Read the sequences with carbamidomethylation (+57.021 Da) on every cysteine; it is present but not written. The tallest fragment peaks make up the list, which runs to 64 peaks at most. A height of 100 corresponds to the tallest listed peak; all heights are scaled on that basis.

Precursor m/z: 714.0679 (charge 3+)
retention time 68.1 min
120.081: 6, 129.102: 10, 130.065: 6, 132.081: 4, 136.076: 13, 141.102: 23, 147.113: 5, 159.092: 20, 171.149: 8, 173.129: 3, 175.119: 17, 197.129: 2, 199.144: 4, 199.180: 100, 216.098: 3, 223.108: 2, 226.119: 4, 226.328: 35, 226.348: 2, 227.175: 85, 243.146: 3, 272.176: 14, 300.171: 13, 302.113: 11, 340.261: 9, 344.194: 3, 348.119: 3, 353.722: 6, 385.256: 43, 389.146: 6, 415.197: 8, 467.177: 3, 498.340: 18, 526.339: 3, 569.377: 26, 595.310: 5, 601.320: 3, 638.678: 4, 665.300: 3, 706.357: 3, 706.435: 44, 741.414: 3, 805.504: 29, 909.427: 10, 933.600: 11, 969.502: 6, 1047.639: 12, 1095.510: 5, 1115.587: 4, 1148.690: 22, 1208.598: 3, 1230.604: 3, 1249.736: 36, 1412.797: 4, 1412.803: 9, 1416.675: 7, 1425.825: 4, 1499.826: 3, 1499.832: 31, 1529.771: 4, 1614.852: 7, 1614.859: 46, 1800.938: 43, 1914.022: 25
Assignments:
175.12: y1 +R
385.26: y3 +PL
498.34: y4 +I
569.38: y5 +A
706.44: y6 +H
353.72: y6^2+
805.50: y7 +V
933.60: y8 +K
1047.64: y9 +N
1148.69: y10 +T
1249.74: y11 +T
1412.80: y12 +Y
1499.83: y13 +S
1614.86: y14 +D
1800.94: y15 +W
1914.02: y16 +I
638.68: y16^3+
227.18: b2 +LI
340.26: b3 +I
526.34: b4 +W
741.41: y13-H2O^2+
199.18: a2
216.10: TN internal
243.15: NK internal
272.18: IW-CO internal
300.17: IW internal
302.11: WD internal
344.19: TNK internal
389.15: WDS internal
415.20: IWD internal
467.18: DSYT internal
136.08: immonium Y
159.09: immonium W
Best candidate: LIIWDSYTTNKVHAIPLR (0.99)
Modified residues: none
Molecular formula: C100H158N26O26
Mass error: -1.0 ppm
Observed mass: 2139.182 Da
Residues the ladder does not order: P16-L17

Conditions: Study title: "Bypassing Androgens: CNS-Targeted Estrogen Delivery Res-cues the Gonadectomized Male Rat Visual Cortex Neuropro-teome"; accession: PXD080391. Organism(s): Rattus norvegicus. Cleaved with trypsin. These spectra were measured on Orbitrap Exploris 480.